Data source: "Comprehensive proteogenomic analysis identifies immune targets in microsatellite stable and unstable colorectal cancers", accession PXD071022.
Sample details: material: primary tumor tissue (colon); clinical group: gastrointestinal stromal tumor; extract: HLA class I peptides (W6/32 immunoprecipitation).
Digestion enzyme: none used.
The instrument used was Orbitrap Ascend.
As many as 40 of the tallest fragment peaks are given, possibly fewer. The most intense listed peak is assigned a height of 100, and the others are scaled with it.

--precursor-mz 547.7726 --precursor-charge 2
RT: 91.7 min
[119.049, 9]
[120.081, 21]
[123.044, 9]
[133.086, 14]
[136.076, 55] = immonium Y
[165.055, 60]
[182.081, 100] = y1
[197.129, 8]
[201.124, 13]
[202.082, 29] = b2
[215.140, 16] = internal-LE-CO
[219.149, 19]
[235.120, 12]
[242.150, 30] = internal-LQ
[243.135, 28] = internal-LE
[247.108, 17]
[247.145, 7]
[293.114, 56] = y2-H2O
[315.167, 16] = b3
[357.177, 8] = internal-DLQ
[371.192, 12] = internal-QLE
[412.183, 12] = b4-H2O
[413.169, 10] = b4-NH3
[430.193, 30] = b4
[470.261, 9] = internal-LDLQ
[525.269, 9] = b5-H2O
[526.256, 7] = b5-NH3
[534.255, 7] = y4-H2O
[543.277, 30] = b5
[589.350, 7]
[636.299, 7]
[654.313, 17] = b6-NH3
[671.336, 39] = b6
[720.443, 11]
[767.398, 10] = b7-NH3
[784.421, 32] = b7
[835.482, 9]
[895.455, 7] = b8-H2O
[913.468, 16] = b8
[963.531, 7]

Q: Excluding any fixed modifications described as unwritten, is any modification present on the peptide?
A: No.

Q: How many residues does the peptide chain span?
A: It contains 9 residues.

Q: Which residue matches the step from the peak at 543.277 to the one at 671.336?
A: Observed 128.059, residue mass 128.059, matched to glutamine (Q).

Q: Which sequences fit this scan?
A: SNLDLQLEY (prob. 0.99)

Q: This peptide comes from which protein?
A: Mitogen-activated protein kinase kinase kinase kinase 3 (MAP4K3, Q8IVH8), residues 371 to 379.

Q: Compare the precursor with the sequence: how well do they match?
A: The error is +1.4 ppm relative to the theoretical m/z of 547.7719.

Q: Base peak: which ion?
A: The peak at m/z 182.081 is y1: the last residue (Y), charge 1+.

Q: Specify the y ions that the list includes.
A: y1.